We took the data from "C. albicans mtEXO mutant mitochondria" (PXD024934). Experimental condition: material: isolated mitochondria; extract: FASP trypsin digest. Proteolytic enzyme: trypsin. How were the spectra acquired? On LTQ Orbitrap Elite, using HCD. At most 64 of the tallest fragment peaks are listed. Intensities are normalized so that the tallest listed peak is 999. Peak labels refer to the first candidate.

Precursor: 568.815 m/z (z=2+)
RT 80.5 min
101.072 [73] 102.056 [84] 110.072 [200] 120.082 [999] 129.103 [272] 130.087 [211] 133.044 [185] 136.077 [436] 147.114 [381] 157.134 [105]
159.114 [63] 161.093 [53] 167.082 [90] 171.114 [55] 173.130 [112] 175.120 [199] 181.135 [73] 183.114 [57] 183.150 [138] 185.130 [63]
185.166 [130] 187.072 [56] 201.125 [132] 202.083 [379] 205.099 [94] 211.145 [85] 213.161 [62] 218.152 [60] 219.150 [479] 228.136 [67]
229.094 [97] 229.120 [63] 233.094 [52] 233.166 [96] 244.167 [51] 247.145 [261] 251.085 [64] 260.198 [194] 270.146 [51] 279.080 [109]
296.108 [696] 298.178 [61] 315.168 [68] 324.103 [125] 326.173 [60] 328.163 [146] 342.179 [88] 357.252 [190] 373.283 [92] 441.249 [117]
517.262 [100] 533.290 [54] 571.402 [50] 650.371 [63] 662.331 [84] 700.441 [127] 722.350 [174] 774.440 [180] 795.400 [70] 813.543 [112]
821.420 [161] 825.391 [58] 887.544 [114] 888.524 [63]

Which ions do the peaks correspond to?
147.114: y1
260.198: y2
373.283: y3
700.441: y6
324.103: b2
129.103: y1-18
130.087: y1-17
133.044: a1
296.108: a2
328.163: int NNV
342.179: int INN
441.249: int INNV
136.077: immonium Y

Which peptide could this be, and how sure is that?
C(cam)YINNVLLK (confident, 99%)

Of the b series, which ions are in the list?
b2.

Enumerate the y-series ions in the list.
y1, y2, y3 and y6.

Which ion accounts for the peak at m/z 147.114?
The peak at m/z 147.114 is the ion y1, which here means the last residue (K), charge 1+.